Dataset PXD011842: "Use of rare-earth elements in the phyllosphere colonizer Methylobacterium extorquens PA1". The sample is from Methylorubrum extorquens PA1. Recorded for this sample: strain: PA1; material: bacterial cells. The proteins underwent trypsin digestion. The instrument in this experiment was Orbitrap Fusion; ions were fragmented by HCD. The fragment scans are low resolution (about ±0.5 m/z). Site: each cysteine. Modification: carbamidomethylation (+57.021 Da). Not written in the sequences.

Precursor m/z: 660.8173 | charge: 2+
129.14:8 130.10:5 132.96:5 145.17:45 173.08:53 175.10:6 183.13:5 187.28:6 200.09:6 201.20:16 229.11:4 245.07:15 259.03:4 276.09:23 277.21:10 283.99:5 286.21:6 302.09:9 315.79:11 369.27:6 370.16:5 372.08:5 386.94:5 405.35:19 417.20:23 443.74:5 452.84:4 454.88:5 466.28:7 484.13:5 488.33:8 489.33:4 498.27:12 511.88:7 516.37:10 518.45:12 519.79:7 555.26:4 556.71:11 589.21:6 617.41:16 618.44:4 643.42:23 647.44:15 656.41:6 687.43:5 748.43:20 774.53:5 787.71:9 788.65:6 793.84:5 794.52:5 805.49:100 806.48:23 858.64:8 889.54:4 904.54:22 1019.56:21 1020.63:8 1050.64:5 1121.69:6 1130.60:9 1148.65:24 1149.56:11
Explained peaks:
805.49  y7
173.08  b2
145.17  a2
1148.65  y10
417.20  b4
806.48  y7 13C
276.09  y2
904.54  y8
1019.56  y9
748.43  y6
405.35  y3
647.44  y5
498.27  b5-H2O
518.45  y4
1149.56  y10 13C
516.37  b5
1130.60  y10-H2O
302.09  b3
488.33  a5
1020.63  y9 13C
175.10  y1
656.41  b7-H2O
452.84  y8++
555.26  b6-H2O
Proposed sequence: TAEDVGTELETR (prob. 0.99)
Elemental formula: C53H89N15O24
Monoisotopic mass: 1319.6205 Da
Precursor mass error: -0.3 ppm
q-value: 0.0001
Organism: Methylorubrum extorquens
Neutral mass: 1319.620 Da
Order not shown by the fragments: T1-A2